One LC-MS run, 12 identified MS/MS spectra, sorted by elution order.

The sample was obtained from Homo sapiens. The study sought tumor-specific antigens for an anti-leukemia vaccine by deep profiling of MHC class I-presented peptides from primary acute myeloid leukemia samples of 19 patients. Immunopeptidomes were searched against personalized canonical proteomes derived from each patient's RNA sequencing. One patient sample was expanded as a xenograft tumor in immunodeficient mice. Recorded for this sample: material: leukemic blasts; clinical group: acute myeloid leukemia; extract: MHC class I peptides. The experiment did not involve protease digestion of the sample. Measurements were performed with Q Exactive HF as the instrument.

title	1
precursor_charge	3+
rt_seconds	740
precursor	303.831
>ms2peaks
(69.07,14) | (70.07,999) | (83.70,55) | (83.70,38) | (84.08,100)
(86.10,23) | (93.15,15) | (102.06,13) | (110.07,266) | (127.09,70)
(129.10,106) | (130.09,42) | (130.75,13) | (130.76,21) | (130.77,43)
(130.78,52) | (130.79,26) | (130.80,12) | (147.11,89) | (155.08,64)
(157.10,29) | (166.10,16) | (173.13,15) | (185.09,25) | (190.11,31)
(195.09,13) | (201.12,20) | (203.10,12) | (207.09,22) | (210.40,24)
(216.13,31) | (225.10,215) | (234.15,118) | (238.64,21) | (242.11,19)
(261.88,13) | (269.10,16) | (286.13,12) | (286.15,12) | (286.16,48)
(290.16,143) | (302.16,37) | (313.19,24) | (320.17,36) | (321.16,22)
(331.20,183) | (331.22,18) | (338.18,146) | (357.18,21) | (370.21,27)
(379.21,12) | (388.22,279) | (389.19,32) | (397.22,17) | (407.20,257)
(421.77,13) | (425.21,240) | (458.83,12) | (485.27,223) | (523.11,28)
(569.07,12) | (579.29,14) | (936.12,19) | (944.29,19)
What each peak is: y1 147.11, y2 234.15, y3 331.20, y3^2 166.10, y4 388.22, y5 485.27, b2 225.10, b3 338.18, b4 425.21, b6 579.29, y1-H2O 129.10, y1-NH3 130.09, y2-H2O 216.13, y3-H2O 313.19, y3-H2O^2 157.10, y4-H2O 370.21, b2-H2O 207.09, b3-H2O 320.17, b4-H2O 407.20, a4 397.22, int. PG-CO 127.09, int. PG 155.08, int. SL-CO 173.13, int. SP 185.09, int. SL 201.12, int. SPG 242.11, P immonium 70.07, K-NH3 immonium 84.08, L/I immonium 86.10, H immonium 110.07
Proposed peptide: HSLSPGPSK
How sure: very high

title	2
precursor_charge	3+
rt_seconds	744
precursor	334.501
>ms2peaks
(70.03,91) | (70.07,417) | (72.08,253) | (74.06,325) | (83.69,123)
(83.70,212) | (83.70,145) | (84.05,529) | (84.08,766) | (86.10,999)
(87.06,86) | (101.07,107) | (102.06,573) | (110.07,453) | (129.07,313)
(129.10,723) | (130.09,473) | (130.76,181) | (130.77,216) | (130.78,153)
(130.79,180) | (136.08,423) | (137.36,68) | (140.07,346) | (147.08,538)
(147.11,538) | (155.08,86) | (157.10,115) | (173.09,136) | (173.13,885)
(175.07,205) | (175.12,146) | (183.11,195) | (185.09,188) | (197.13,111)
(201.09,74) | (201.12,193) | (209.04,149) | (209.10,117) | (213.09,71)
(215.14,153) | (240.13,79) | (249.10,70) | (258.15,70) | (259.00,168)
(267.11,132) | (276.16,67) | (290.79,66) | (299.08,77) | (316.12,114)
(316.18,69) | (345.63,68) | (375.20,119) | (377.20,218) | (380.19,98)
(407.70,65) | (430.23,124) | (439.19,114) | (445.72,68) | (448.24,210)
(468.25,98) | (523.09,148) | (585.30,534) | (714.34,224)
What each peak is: y1 147.11, y1^2 74.06, y2 276.16, y3 377.20, y4 448.24, y5 585.30, y6 714.34, b2 175.07, y1-H2O 129.10, y1-NH3 130.09, y2-H2O 258.15, y4-H2O 430.23, a2 147.08, int. LEH 380.19, int. EHAT 439.19, E-H2O immonium 84.05, K-NH3 immonium 84.08, L/I immonium 86.10, E immonium 102.06, H immonium 110.07
Proposed peptide: SSLEHATEK
How sure: very high

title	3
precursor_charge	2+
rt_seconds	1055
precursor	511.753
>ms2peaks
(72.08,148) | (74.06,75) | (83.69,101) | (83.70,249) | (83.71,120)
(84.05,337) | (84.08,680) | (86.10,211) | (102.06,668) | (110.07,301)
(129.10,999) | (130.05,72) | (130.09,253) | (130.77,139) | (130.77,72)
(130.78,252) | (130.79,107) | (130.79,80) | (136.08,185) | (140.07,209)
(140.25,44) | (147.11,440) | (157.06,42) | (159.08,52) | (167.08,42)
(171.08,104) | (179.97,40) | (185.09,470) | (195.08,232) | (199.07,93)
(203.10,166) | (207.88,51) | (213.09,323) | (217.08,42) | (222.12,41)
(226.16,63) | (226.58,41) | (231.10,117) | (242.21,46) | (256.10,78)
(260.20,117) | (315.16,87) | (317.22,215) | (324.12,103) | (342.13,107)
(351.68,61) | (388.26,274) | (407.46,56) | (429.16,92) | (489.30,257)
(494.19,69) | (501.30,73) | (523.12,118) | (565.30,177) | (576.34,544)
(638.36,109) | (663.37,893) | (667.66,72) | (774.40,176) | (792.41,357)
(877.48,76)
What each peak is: y1 147.11, y2 260.20, y3 317.22, y4 388.26, y5 489.30, y6 576.34, y7 663.37, y8 792.41, b2 231.10, y1-H2O 129.10, y1-NH3 130.09, y8-H2O 774.40, b2-H2O 213.09, b3-H2O 342.13, b4-H2O 429.16, a1 102.06, a2 203.10, int. ES-H2O 199.07, int. ES 217.08, T immonium 74.06, E-H2O immonium 84.05, K-NH3 immonium 84.08, L/I immonium 86.10
Proposed peptide: ETESSTAGLK
How sure: very high

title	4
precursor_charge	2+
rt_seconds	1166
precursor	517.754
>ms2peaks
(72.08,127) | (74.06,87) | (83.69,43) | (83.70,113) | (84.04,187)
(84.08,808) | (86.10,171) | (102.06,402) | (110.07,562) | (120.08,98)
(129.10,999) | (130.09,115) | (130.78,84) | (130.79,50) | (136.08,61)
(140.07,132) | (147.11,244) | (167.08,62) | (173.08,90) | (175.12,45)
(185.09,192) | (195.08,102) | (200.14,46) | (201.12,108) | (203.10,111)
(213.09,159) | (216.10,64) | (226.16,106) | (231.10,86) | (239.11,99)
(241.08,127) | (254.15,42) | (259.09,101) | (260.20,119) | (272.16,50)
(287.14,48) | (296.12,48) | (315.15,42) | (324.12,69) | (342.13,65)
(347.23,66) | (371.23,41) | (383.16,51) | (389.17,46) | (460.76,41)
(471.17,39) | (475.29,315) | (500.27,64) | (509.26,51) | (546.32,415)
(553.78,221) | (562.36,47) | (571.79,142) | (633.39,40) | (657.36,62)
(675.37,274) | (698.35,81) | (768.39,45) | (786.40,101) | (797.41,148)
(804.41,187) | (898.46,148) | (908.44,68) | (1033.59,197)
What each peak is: y1 147.11, y2 260.20, y4 475.29, y5 546.32, y6 675.37, y7 804.41, b2 231.10, y1-H2O 129.10, y1-NH3 130.09, y3-NH3 371.23, y6-H2O 657.36, y7-H2O 786.40, b2-H2O 213.09, b3-H2O 342.13, b4-H2O 471.17, a1 102.06, a2 203.10, int. ASQ 287.14, T immonium 74.06, E-H2O immonium 84.04, K-NH3 immonium 84.08, L/I immonium 86.10
Proposed peptide: ETEEASQLK
How sure: very high

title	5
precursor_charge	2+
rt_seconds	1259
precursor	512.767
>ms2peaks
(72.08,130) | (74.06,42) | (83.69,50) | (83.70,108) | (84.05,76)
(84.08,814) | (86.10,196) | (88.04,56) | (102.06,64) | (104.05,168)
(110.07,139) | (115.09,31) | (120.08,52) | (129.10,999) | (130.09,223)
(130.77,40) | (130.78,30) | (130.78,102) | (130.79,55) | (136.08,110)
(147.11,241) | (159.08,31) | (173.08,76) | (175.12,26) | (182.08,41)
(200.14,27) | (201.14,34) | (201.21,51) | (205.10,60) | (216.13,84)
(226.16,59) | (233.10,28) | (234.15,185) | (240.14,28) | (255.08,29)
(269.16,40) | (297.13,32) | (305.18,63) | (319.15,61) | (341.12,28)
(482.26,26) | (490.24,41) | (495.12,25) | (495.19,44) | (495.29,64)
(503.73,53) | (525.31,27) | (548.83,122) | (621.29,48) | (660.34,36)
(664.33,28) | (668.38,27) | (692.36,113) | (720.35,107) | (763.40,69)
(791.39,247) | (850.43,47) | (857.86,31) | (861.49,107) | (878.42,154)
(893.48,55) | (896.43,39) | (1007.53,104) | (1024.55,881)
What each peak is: y1 147.11, y2 234.15, y3 305.18, y8 893.48, b2 233.10, b4 490.24, b5 621.29, b6 720.35, b7 791.39, b8 878.42, y1-H2O 129.10, y1-NH3 130.09, y2-H2O 216.13, a2 205.10, a6 692.36, a7 763.40, a8 850.43, V immonium 72.08, T immonium 74.06, K-NH3 immonium 84.08, M immonium 104.05
Proposed peptide: MTTRMVASK
How sure: very high

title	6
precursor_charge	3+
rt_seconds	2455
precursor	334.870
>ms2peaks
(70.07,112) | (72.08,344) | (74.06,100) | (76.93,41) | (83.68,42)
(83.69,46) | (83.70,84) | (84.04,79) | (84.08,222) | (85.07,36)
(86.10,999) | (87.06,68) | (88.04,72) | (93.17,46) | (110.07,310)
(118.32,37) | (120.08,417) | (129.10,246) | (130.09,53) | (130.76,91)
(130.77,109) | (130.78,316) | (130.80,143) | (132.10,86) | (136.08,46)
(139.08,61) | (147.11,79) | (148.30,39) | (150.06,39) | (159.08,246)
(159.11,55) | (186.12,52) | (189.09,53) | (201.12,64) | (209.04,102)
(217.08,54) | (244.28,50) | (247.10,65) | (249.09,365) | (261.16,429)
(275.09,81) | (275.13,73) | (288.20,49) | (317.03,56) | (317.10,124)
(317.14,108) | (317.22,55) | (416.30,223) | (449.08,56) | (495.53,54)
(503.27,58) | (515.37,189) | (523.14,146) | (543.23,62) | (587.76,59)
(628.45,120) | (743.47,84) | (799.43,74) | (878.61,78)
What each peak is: y1 147.11, y1^2 74.06, y3 416.30, y4 515.37, y5 628.45, y6 743.47, b2 159.08, y1-H2O 129.10, y1-NH3 130.09, V immonium 72.08, K-NH3 immonium 84.08, L/I immonium 86.10, D immonium 88.04
Proposed peptide: SATDLVLRK
How sure: very high

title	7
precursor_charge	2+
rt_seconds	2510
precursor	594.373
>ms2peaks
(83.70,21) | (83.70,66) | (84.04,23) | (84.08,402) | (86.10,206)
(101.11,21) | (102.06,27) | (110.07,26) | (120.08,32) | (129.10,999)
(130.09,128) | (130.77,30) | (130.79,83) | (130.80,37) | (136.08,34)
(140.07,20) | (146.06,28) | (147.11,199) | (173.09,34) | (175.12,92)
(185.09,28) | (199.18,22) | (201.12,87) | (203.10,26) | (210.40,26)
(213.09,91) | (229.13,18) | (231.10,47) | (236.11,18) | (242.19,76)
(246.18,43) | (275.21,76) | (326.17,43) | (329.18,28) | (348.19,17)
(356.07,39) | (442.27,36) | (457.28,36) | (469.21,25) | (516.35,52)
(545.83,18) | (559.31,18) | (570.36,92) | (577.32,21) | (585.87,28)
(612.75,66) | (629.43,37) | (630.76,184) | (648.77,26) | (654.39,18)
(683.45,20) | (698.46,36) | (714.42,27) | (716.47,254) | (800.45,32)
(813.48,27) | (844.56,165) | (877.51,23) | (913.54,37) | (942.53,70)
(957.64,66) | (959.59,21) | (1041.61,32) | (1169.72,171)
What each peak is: y1 147.11, y2 275.21, y5 516.35, y6 629.43, y7 716.47, y8 844.56, y9 957.64, b2 231.10, b5 559.31, b8 800.45, b9 913.54, y1-H2O 129.10, y1-NH3 130.09, y7-H2O 698.46, b2-H2O 213.09, b3-H2O 326.17, b6-H2O 654.39, a1 102.06, a2 203.10, int. SLGA 329.18, E-H2O immonium 84.04, K-NH3 immonium 84.08, L/I immonium 86.10, K immonium 101.11
Proposed peptide: ETLKSLGALKK
How sure: very high

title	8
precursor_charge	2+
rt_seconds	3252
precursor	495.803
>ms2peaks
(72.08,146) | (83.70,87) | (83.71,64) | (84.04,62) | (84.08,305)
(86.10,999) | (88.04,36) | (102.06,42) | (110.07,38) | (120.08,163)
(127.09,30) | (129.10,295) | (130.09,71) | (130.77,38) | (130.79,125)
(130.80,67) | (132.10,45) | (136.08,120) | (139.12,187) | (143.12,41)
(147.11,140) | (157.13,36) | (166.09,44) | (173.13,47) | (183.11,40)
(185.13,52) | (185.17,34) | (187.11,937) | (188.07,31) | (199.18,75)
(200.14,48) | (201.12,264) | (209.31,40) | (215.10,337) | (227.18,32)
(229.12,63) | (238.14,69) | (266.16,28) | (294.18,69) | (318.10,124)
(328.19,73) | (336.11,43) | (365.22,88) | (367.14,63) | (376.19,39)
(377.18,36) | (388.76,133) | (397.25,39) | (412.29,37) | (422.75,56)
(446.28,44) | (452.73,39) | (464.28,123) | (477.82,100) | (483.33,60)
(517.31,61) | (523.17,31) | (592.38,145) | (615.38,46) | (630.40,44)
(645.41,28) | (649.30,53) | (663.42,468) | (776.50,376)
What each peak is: y1 147.11, y2 294.18, y3 365.22, y4 464.28, y5 592.38, y6 663.42, y7 776.50, y7^2 388.76, b2 215.10, b3 328.19, b8^2 422.75, y1-H2O 129.10, y1-NH3 130.09, y4-H2O 446.28, a1 88.04, a2 187.11, int. IA-CO 157.13, int. IA 185.13, int. AK 200.14, int. VIAK 412.29, V immonium 72.08, K-NH3 immonium 84.08, L/I immonium 86.10, F immonium 120.08
Proposed peptide: DVIAKVAFK
How sure: very high

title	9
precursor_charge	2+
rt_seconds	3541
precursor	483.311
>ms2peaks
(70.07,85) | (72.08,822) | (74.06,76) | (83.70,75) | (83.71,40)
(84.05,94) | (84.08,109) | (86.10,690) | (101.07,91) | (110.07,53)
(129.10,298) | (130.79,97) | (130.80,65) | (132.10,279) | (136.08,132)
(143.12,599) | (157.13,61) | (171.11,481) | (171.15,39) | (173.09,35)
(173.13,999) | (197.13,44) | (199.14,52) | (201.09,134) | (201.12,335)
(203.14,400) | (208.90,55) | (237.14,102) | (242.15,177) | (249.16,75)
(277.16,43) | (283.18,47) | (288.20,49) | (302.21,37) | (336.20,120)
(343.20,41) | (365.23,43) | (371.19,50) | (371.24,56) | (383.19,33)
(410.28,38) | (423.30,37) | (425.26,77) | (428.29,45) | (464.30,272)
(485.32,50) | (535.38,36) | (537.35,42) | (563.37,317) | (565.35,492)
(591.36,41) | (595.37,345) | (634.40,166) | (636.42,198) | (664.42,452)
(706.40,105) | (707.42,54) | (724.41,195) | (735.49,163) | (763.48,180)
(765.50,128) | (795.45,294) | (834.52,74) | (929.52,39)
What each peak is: y1 132.10, y2 203.14, y3 302.21, y7 765.50, b2 201.12, b4 428.29, b5 565.35, b5^2 283.18, b6 664.42, b7 763.48, b8 834.52, b4-H2O 410.28, a1 74.06, a2 173.13, a5 537.35, a6 636.42, a7 735.49, int. VA-CO 143.12, int. VA 171.11, int. VV-CO 171.15, int. VV 199.14, int. VH 237.14, int. VHV 336.20, int. KVH 365.23, int. VKVH 464.30, V immonium 72.08, K-NH3 immonium 84.08, L/I immonium 86.10, H immonium 110.07
Proposed peptide: TVKVHVVAL
How sure: very high

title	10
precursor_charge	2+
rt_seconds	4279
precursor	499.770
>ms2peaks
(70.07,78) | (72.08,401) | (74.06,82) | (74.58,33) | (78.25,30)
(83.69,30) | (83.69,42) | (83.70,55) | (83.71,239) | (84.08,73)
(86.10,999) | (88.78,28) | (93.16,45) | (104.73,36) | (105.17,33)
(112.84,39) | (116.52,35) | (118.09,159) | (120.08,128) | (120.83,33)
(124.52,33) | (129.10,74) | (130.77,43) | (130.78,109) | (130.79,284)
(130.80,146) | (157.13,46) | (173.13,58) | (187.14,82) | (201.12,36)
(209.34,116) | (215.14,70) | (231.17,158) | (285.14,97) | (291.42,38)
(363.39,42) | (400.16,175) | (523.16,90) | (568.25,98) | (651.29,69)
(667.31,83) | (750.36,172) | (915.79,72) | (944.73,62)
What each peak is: y1 118.09, y2 231.17, b2 285.14, b3 400.16, b5 568.25, b7-H2O 750.36, int. VT-CO 173.13, int. TL-CO 187.14, int. VT 201.12, int. TL 215.14, P immonium 70.07, V immonium 72.08, T immonium 74.06, L/I immonium 86.10, F immonium 120.08
Proposed peptide: FHDPAVTLV
How sure: very high

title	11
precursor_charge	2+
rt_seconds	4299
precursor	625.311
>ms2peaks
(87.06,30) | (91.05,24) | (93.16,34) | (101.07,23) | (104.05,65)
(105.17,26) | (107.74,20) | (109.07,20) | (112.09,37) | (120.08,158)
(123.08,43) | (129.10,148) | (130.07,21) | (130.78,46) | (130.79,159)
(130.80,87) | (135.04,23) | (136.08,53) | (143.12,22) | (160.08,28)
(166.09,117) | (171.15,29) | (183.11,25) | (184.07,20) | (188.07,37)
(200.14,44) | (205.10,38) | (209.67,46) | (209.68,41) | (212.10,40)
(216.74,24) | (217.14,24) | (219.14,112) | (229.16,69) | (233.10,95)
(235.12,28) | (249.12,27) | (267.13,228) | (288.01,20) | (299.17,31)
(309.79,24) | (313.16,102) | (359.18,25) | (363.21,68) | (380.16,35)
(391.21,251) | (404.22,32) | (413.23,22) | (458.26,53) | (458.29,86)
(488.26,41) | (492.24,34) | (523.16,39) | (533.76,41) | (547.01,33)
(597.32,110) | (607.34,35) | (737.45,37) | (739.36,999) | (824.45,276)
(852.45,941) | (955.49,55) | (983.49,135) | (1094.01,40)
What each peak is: y1 166.09, y2 267.13, b3 391.21, b4 488.26, b5^2 313.16, b6 739.36, b7 852.45, b8 983.49, b8^2 492.24, y2-H2O 249.12, y3-H2O 380.16, b9-H2O^2 533.76, a3 363.21, a7 824.45, int. MT-CO 205.10, int. MT 233.10, int. PH 235.12, int. NLM 359.18, N immonium 87.06, M immonium 104.05, R-NH3 immonium 112.09, F immonium 120.08, Y immonium 136.08
Proposed peptide: RAYPHNLMTF
How sure: very high

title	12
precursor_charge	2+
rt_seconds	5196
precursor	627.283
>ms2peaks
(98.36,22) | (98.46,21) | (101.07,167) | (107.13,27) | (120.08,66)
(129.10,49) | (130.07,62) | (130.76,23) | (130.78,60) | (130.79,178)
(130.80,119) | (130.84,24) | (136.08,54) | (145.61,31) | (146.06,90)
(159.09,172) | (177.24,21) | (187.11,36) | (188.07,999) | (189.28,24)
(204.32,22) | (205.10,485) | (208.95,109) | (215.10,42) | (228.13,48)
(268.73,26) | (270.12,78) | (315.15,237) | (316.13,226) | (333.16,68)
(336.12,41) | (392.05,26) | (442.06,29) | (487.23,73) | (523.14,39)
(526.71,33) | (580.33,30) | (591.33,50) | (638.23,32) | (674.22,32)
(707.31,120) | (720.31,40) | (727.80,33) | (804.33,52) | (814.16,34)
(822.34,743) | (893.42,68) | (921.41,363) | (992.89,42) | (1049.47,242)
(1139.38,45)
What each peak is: y1 205.10, y2 333.16, b4 487.23, b6 707.31, b7 822.34, b8 921.41, b9 1049.47, y2-H2O 315.15, y2-NH3 316.13, b7-H2O 804.33, a8 893.42, int. DV-CO 187.11, int. DV 215.10, int. VQ 228.13, int. DGY 336.12, Q immonium 101.07, Y immonium 136.08, W immonium 159.09
Proposed peptide: KGWDGYDVQW
How sure: very high